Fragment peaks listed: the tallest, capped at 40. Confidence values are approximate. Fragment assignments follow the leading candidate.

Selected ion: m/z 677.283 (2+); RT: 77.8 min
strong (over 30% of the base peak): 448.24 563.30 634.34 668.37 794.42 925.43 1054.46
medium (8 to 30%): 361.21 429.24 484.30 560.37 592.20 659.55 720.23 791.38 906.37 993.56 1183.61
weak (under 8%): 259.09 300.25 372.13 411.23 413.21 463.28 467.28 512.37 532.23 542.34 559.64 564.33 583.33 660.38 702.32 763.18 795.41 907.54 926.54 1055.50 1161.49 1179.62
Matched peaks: 361.21 y2 +WR | 448.24 y3 +S | 563.30 y4 +D | 634.34 y5 +A | 794.42 y6 +C(+57.02) | 925.43 y7 +M | 463.28 y7^2+ | 1054.46 y8 +E | 1183.61 y9 +E | 592.20 y9^2+ | 300.25 b3 +GLE | 429.24 b4 +E | 560.37 b5 +M | 720.23 b6 +C(+57.02) | 791.38 b7 +A | 906.37 b8 +D | 993.56 b9 +S | 1179.62 b10 +W | 583.33 y9-H2O^2+ | 411.23 b4-H2O | 542.34 b5-H2O | 702.32 b6-H2O | 1161.49 b10-H2O | 532.23 a5 | 668.37 precursor-H2O^2+ | 564.33 y4 M+1 | 795.41 y6 M+1 | 926.54 y7 M+1 | 1055.50 y8 M+1
Putative IDs:
  GLEEMC(+57.02)ADSWR, high
Calculated monoisotopic mass: 1352.5489 Da; Matched intensity: 90%; Cleavages seen: 9 of 10; Measured neutral mass: 1352.551 Da; Order not fixed by the main ion series: G1-L2

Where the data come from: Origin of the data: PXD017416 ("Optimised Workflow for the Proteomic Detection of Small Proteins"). Biological source: Bacillus subtilis subsp. subtilis str. 168. Peptides were generated by digestion with trypsin. Fragmentation method: CID. Expect fragment mass errors of up to 0.5 m/z.